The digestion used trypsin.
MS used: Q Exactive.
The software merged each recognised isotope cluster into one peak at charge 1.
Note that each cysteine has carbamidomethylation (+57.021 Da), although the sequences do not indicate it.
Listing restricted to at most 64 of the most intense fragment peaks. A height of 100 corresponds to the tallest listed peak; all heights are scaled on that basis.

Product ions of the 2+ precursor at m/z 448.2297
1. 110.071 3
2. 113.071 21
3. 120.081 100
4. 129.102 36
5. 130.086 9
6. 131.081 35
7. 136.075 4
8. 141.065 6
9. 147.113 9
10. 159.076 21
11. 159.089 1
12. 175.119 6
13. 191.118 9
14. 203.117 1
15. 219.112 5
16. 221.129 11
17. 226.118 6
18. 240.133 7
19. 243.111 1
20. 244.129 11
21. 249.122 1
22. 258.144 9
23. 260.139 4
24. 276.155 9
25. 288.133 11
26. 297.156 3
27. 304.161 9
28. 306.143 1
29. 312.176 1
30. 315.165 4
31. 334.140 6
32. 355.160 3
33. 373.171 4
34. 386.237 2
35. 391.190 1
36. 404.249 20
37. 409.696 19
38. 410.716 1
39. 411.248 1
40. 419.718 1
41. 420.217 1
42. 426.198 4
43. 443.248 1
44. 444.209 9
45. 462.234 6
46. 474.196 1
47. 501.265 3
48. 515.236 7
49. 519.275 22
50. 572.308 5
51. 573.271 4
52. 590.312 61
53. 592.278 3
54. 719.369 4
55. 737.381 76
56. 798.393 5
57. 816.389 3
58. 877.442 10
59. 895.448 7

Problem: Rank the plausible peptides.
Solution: GTFADKEK - 99%

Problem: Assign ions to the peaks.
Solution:
120.081 F immonium
129.102 y1-18
130.086 y1-17
131.081 a2
141.065 b2-18
147.113 y1
159.076 b2
191.118 int. FA-28
219.112 int. FA
221.129 int. TF-28
244.129 int. DK
249.122 int. TF
258.144 y2-18
260.139 y4^2
276.155 y2
288.133 b3-18
306.143 b3
315.165 int. ADK
334.140 int. FAD
355.160 int. DKE-18
373.171 int. DKE
386.237 y3-18
404.249 y3
410.716 y7-18^2
419.718 y7^2
420.217 y7^2 M+1
444.209 int. ADKE
462.234 int. FADK
474.196 b5-18
501.265 y4-18
519.275 y4
572.308 y5-18
590.312 y5
719.369 y6-18
737.381 y6
895.448 precursor

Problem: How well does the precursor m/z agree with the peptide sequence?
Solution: Expected m/z 448.2296; deviation +0.2 ppm.